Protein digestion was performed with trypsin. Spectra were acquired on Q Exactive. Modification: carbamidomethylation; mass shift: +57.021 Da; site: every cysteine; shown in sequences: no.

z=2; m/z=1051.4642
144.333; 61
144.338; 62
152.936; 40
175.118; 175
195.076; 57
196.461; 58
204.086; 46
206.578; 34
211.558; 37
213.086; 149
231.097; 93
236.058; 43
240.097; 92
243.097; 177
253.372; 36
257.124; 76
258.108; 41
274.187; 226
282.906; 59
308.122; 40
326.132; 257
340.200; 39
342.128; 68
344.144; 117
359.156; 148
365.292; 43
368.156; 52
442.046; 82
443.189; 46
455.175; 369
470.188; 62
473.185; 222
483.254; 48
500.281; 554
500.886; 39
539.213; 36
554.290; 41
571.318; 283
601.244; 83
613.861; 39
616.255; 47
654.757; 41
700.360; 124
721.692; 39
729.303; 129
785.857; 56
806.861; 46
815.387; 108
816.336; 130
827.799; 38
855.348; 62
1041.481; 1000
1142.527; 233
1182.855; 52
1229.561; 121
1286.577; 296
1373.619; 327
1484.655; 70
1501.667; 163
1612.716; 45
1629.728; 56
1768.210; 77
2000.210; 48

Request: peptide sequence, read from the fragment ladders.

The precursor's neutral mass is 2100.914 Da, given m/z 1051.4642 and charge 2+.

Reading from the C-terminal end, the y series starts at water plus a proton (19.018):
y1 175.118: +156.100 = R
y2 274.187: +99.069 = V
y4 500.281: +226.094 = a gap, perhaps E + P
y5 571.318: +71.037 = A
y6 700.360: +129.042 = E
y7 815.387: +115.027 = D
y9 1041.481: +226.094 = a gap, perhaps E + P
y10 1142.527: +101.046 = T
y11 1229.561: +87.034 = S
y12 1286.577: +57.016 = G
y13 1373.619: +87.042 = S
y14 1501.667: +128.048 = Q
y15 1629.728: +128.061 = Q
Remaining mass between the last y ion and MH+: 472.19 = an unresolved gap

Start at 1.007 (a proton) and follow the b series from the N-terminus:
b2 243.097: +242.090 = a gap, perhaps N + Q
b3 344.144: +101.047 = T
b4 473.185: +129.041 = E
b5 601.244: +128.059 = Q
b6 729.303: +128.059 = Q
b7 816.336: +87.033 = S

Combined: <242.090>TEQQSGST<226.094>DEA<226.094>VR. These steps give only the mass of each gap.

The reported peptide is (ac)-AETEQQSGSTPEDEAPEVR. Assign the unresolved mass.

- (ac)-AE: calculated 242.090, observed 242.090
- PE: calculated 226.095, observed 226.094
- PE: calculated 226.095, observed 226.094
Total: 2100.908 Da calculated, 2100.914 Da from the precursor.

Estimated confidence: secure
Marked peaks: y1 175.118, int(ET-H2O) 213.086, int(ET) 231.097, int(EQ-H2O) 240.097, b2 243.097, int(QQ) 257.124, int(EQ) 258.108, y2 274.187, b3-H2O 326.132, int(PED) 342.128, b3 344.144, int(TEQ) 359.156, b4-H2O 455.175, b4 473.185, y4-NH3 483.254, y4 500.281, y5-NH3 554.290, y5 571.318, b5 601.244, y6 700.360, b6 729.303, y15-NH3(2+) 806.861, y7 815.387, b7 816.336, b8-H2O 855.348, y9 1041.481, y10 1142.527, y11 1229.561, y12 1286.577, y13 1373.619, y14-NH3 1484.655, y14 1501.667, y15-NH3 1612.716, y15 1629.728